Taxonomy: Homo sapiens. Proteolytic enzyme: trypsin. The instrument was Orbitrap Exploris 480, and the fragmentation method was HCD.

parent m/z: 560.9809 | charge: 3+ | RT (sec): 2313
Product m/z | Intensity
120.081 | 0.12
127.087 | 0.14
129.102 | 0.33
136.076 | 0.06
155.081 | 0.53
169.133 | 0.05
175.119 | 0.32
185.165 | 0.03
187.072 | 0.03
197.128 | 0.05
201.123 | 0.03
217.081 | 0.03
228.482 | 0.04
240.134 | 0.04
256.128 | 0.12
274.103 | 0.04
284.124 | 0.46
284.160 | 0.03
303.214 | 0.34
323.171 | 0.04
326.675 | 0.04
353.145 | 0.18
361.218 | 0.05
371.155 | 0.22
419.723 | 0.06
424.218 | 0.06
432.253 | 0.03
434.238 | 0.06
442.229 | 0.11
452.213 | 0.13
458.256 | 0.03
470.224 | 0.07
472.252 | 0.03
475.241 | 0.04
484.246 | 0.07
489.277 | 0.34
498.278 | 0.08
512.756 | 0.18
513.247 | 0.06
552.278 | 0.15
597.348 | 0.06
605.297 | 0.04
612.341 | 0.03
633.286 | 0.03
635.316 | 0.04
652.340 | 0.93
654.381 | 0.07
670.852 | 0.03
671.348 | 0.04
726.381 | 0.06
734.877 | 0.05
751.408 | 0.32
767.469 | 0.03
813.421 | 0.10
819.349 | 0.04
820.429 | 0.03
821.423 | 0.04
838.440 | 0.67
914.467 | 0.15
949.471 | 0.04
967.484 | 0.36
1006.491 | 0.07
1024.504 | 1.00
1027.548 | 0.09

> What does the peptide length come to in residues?
15 residues in total.

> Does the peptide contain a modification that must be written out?
None to report.

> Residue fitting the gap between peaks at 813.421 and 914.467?
The spacing of 101.046 matches threonine (T), whose residue mass is 101.048.

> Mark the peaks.
175.119 (y1), 361.218 (y3), 498.278 (y4), 597.348 (y5), 726.381 (y6), 813.421 (y7), 914.467 (y8), 1027.548 (y9), 612.341 (y11 2+), 458.256 (b4), 654.381 (b6), 767.469 (b7), 240.134 (b2-H2O), 652.340 (b12-NH3 2+), 284.160 (SPV internal)

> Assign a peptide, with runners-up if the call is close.
KELSPVLTSEVHSVR (near certain)

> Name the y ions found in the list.
y1, y3, y4, y5, y6, y7, y8, y9 and y11.

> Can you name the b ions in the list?
b4, b6 and b7.

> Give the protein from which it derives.
Integrator complex subunit 13 (INTS13, Q9NVM9), residues 224 to 238.